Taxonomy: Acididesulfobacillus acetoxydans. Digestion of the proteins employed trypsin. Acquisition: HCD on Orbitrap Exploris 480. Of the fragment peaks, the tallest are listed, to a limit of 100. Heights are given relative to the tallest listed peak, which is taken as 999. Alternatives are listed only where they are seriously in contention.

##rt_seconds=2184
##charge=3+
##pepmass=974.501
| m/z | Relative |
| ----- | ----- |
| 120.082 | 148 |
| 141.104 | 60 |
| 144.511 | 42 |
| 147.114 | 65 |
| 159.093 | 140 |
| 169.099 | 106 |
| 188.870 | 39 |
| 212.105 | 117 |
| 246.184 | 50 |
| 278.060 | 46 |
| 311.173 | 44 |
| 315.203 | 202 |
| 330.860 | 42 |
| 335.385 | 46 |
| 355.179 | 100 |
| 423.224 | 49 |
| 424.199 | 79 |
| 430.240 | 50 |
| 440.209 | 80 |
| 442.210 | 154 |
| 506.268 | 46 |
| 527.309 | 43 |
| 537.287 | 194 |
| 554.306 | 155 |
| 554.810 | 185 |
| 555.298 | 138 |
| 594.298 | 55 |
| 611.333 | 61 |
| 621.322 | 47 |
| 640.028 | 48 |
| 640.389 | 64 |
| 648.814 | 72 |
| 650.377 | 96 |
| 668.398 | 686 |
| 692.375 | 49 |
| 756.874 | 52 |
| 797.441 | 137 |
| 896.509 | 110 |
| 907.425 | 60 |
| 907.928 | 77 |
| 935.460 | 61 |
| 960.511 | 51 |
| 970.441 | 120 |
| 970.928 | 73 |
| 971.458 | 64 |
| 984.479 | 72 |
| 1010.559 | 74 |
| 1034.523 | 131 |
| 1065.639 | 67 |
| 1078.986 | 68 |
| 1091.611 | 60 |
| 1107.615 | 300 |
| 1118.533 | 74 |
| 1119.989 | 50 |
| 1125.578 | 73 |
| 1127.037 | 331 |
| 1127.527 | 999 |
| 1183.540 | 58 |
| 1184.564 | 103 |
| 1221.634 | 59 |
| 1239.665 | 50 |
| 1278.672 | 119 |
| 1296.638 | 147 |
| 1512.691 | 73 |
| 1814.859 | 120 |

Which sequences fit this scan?
LAEIHGAENVFDFSLGNPNVEPPVEVK [99%]

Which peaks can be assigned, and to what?
120.082 [F immonium] | 147.114 [y1] | 212.105 [internal NP] | 246.184 [y2] | 311.173 [b6^2] | 423.224 [internal VEPP] | 554.306 [y10^2] | 554.810 [y10^2+i] | 611.333 [y11^2] | 648.814 [b12^2] | 650.377 [y6-H2O] | 668.398 [y6] | 692.375 [b7] | 756.874 [b14-H2O^2] | 797.441 [y7] | 896.509 [y8] | 907.928 [b17^2] | 935.460 [b9] | 1010.559 [y9] | 1034.523 [b10] | 1107.615 [y10] | 1118.533 [b21-H2O^2] | 1127.527 [b21^2] | 1221.634 [y11] | 1278.672 [y12] | 1296.638 [b12] | 1512.691 [b14-H2O] | 1814.859 [b17]

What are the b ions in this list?
b6, b7, b9, b10, b12, b17 and b21.

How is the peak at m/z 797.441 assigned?
The m/z 797.441 peak is y7, meaning the last 7 residues (EPPVEVK), charge 1+.

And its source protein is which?
Aminotransferase (DEACI_0575, A0A8S0WNT7), residues 26 to 52.